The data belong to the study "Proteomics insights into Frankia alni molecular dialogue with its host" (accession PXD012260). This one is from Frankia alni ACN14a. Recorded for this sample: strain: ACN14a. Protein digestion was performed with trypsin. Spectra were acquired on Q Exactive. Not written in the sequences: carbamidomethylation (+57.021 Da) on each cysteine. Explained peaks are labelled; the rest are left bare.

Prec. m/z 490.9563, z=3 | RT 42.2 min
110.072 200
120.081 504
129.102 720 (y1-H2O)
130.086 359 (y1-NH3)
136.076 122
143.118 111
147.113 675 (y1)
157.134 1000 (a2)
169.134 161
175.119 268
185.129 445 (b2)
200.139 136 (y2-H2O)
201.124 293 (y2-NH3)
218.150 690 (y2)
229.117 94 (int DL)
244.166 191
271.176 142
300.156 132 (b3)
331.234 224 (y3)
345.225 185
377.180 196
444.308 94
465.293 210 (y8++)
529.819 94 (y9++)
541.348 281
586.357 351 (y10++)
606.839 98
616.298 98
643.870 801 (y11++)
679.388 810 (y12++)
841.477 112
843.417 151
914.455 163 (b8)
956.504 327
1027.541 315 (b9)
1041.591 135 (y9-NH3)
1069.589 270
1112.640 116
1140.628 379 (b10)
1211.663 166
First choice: LADLESREILLAK
ID confidence: 99%
Elemental formula: C65H115N17O21
Monoisotopic mass: 1469.8453 Da
Error: +1.2 ppm
Backbone bonds with an ion: 10 of 12
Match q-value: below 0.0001
Precursor neutral mass: 1469.847 Da
Order not fixed by the main ion series: S6-E8